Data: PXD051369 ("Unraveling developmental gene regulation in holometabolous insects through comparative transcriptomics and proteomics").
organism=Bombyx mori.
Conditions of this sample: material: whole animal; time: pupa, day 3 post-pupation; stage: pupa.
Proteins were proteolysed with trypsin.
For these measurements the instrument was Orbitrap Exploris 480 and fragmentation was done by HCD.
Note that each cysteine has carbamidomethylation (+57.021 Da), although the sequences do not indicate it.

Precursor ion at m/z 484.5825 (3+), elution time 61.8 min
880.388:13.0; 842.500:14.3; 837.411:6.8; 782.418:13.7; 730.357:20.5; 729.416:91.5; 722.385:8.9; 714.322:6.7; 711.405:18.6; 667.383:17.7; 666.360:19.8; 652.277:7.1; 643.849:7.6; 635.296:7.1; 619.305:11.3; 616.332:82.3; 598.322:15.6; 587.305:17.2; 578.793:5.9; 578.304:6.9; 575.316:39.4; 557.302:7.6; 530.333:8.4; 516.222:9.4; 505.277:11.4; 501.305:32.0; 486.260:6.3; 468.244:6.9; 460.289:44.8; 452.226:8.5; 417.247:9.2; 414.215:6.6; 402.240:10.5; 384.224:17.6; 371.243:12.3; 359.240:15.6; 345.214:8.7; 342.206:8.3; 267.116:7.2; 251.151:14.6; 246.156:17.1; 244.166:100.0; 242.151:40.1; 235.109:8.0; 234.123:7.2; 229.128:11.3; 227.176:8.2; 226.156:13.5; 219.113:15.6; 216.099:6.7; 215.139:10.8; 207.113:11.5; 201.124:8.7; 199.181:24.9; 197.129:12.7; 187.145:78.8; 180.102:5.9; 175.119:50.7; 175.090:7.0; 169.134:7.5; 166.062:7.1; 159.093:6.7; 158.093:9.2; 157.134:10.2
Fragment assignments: 187.15 a2, 175.12 y1, 460.29 y4, 575.32 y5, 730.36 b6, 666.36 b6-64, 587.31 y10-64^2+, 246.16 y2, 359.24 y3, 197.13 b2-18, 371.24 b3, 229.13 y2-17, 619.31 y10^2+, 215.14 b2, 516.22 int(RPM[Oxidation]D), 158.09 y1-17, 722.39 y6, 557.30 y5-18, 837.41 y7
Match: TIRPM[Oxidation]DFDTIAR [high]
PTMs: oxidation on M5 | Molecular formula: C62H102N18O20S | Precursor mass error: +1.3 ppm | Matched intensity: 35% | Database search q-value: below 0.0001 | Protein: Pyruvate dehydrogenase E1 component subunit beta (733134, A0A8R2GB13) | Location: 270-281 | Organism: Bombyx mori